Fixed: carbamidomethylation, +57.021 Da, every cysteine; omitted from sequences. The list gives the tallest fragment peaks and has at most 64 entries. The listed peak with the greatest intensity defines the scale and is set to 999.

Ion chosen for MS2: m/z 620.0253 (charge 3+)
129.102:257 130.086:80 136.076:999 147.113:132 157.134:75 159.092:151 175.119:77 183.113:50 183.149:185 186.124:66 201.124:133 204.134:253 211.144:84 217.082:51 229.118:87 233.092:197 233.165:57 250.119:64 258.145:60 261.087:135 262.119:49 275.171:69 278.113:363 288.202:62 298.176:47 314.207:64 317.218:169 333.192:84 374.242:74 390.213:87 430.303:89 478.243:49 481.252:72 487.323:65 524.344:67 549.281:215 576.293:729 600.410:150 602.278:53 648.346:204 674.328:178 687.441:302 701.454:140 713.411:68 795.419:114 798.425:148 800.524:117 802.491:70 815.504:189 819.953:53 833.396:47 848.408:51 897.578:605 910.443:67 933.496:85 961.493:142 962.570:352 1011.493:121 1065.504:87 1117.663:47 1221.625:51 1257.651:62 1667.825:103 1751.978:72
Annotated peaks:
m/z 136.076: Y immonium
m/z 897.578: y8+
m/z 687.441: y6+
m/z 129.102: y1-H2O+
m/z 600.410: y5+
m/z 798.425: b7+
m/z 961.493: b8+
m/z 147.113: y1+
m/z 800.524: y7+
m/z 933.496: a8+
m/z 130.086: y1-NH3+
m/z 374.242: y3+
m/z 481.252: b4+
m/z 275.171: y2+
m/z 524.344: PLSLL internal
m/z 487.323: y4+
m/z 314.207: LSL internal
m/z 258.145: y2-NH3+
m/z 1117.663: y10+
m/z 298.176: PLS internal
Ranking: {"KHSQFIGYPLSLLVQK": "confident"}
Modified residues: none | Elemental formula: C88H140N22O22 | Precursor mass error: +1.5 ppm | Intensity explained: 39% | Bond coverage: 11 of 15 | Stretches of unproven order: K1-Q4, F5-I6

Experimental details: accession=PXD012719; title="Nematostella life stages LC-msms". Source organism: Nematostella vectensis. Digested with trypsin. Spectra were acquired on Q Exactive. Fragment peaks have been charge-reduced to 1+ wherever their charge could be determined.